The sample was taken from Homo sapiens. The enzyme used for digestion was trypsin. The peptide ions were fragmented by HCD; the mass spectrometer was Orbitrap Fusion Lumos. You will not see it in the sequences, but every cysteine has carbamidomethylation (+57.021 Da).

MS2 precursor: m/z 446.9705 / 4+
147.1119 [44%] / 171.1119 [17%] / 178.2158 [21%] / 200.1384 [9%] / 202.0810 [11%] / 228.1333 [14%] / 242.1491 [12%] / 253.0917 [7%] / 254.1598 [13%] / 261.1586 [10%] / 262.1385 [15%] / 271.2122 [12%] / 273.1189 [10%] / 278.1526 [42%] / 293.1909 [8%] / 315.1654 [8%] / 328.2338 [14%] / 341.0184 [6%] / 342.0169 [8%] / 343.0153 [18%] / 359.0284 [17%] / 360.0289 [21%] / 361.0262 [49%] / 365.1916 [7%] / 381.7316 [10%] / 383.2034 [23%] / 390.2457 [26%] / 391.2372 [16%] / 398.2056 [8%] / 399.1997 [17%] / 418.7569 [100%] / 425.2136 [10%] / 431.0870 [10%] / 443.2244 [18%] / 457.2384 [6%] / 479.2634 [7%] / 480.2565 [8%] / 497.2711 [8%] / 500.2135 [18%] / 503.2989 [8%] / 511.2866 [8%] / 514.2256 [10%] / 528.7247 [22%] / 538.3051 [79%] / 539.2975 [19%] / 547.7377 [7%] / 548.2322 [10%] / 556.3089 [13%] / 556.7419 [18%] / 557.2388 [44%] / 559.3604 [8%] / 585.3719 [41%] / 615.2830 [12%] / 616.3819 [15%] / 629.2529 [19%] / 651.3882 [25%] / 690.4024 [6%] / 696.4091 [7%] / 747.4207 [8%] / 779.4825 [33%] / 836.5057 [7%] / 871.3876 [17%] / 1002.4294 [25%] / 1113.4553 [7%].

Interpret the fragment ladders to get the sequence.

With m/z 446.9705 and charge 4+, the precursor has a neutral mass of 1783.853 Da.

y ions read from the C-terminal end; the starting point is water plus a proton (19.018):
y1 147.1119: +128.0941 = K
y2 262.1385: +115.0266 = D
y3 399.1997: +137.0612 = H
y4 514.2256: +115.0259 = D
y5 629.2529: +115.0273 = D
y? 871.3876: +242.1347 = a gap (could be E + L/I, or K + N, in either order)
y? 1002.4294: +131.0418 = M
Intact peptide (MH+) less the final y ion: 782.43 = a gap (residues unknown)

Starting from a proton (1.007), the b series reads from the N-terminus:
b2 171.1119: +170.1046 = a gap (could be A + V, or G + L/I, in either order)
b3 242.1491: +71.0372 = A
b5 443.2244: +201.0753 = a gap (could be N + S, in either order)
b6 556.3089: +113.0845 = L/I

Across the two ladders, b 556.3089 to the complement of y 1002.4294: 227.13 = a gap (could be A + R, or L/I + N, or Q + V, in either order)

Reading, N- to C-terminus: [gap 170.1046]A[gap 201.0753]L[gap 227.13]M[gap 242.1347]DDHDK (unresolved stretches are given as masses). L stands for leucine or isoleucine, which have the same mass.

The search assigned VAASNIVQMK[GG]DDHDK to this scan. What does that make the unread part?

- VA: calculated 170.106, observed 170.1046
- SN: calculated 201.075, observed 201.0753
- VQ: calculated 227.127, observed 227.13
- K[GG]: calculated 242.138, observed 242.1347
The peptide's calculated mass is 1783.852 Da.

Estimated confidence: 99%
What each peak is: 147.1119 (y1), 262.1385 (y2), 399.1997 (y3), 514.2256 (y4), 629.2529 (y5), 871.3876 (y6), 1002.4294 (y7), 615.2830 (y9++), 171.1119 (b2), 242.1491 (b3), 443.2244 (b5), 556.3089 (b6), 1113.4553 (y8-NH3), 556.7419 (y8-H2O++), 557.2388 (y8-NH3++), 425.2136 (b5-H2O), 538.3051 (b6-H2O), 273.1189 (ASN internal), 315.1654 (SNI internal)